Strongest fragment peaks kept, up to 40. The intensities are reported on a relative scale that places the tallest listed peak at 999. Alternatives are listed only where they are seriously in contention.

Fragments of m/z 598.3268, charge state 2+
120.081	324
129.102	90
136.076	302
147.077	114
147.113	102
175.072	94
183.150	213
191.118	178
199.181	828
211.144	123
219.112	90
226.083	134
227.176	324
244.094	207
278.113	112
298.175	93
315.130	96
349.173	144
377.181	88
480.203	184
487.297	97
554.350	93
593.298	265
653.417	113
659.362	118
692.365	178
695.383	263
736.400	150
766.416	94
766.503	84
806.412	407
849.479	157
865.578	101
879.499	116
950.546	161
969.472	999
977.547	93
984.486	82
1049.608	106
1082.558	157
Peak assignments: y1 +K (147.113) | y3 +SD (349.173) | y5 +LM (593.298) | y6 +V (692.365) | y7 +N (806.412) | y8 +Y (969.472) | y9 +L (1082.558) | b2 +LL (227.176) | y1-H2O (129.102) | a2 (199.181) | internal-YN (278.113) | internal-YNV (377.181) | imm(Y) (136.076)
What it could be:
#1 LLYNVLMSDK [99%]
Elemental formula: C54H90N12O16S | Theoretical neutral mass: 1194.6318 Da | Mass error: +6.0 ppm | Neutral mass: 1194.639 Da
Further peaks fit a co-eluting peptide: SSSAPLSLVALAPHSVQK (3+), giving b2 (175.072) | y6 (695.383) | y7 (766.416) | y8 (879.499) | y9 (950.546) | y10 (1049.608)

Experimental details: Sample origin: Mus musculus. The sample: material: primary myoblasts; genotype: floxed control (Tnf flox); time: 2 days differentiation; extract: nuclear protein fraction. Protease for the digest: trypsin. Instrument and fragmentation method: Orbitrap Exploris 480, HCD.